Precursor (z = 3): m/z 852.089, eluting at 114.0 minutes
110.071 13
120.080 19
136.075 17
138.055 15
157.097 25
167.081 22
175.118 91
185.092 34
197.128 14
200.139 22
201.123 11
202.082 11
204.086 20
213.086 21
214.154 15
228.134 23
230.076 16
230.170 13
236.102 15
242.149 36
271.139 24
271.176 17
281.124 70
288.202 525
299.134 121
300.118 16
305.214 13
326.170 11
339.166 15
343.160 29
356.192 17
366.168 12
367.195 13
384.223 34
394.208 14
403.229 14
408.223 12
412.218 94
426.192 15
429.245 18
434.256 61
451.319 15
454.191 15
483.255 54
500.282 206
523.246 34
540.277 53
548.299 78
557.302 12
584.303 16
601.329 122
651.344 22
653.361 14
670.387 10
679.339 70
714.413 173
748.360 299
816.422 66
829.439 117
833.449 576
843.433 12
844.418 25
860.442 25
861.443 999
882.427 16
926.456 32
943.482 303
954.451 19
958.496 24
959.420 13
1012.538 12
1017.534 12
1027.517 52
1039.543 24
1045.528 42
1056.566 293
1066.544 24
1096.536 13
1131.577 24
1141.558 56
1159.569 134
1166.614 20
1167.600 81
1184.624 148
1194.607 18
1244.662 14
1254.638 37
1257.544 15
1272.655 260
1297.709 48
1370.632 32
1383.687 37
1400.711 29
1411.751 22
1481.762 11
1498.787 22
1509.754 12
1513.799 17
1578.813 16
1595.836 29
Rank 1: (tmtpro)-ENMS(ph)LPSNLQLNDLTPDIR
Conf.: 0.99
Competing matches: n/a
Calculated monoisotopic mass: 2553.2471 Da
Share of listed intensity explained: 78%
Bonds covered: 17 of 18
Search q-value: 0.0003
Source protein: Transmembrane protein 25 (Tmem25, A0A8L2Q9Y5)
Position in protein: 442-460
Species: Rattus norvegicus
Neutral mass: 2553.245 Da
Peak identities: 175.12 y1, 288.20 y2, 403.23 y3, 500.28 y4, 601.33 y5, 714.41 y6, 829.44 y7, 943.48 y8, 1056.57 y9, 1184.62 y10, 1297.71 y11, 1411.75 y12, 1498.79 y13, 1595.84 y14, 434.26 b1, 548.30 b2, 679.34 b3, 959.42 b5, 1257.54 b8, 1370.63 b9, 271.18 y2-17, 483.26 y4-17, 584.30 y5-17, 926.46 y8-17, 1039.54 y9-17, 1166.61 y10-18, 1167.60 y10-17, 1481.76 y13-17, 1578.81 y14-17, 748.36 b4-98, 861.44 b5-98, 958.50 b6-98, 1045.53 b7-98, 1159.57 b8-98, 1272.66 b9-98, 1400.71 b10-98, 1513.80 b11-98, 651.34 a3, 157.10 internal PS-28, 167.08 internal PS-18, 185.09 internal PS, 200.14 internal NL-28, 202.08 internal SN, 213.09 internal PD, 214.15 internal LQ-28, 228.13 internal NL, 230.08 internal ND, 242.15 internal LQ, 281.12 internal PSN-18, 299.13 internal PSN, 326.17 internal PDI, 343.16 internal LND, 356.19 internal NLQ, 412.22 internal LPSN, 540.28 internal PSNLQ, 653.36 internal PSNLQL, 305.21 cleaved tag

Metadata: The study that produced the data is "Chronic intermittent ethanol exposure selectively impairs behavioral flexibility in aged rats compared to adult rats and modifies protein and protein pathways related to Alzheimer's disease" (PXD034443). The sample originates from Rattus norvegicus. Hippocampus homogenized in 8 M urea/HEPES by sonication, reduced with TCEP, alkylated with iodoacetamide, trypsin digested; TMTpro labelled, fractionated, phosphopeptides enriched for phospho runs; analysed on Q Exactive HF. Experimental condition: material: hippocampus; time: young adult (8 weeks old at start); extract: phosphopeptide enrichment; tmt mix: ethanol gavage and water gavage rats; fraction: 3. The protease used was trypsin. Tandem mass spectra were obtained on Q Exactive HF.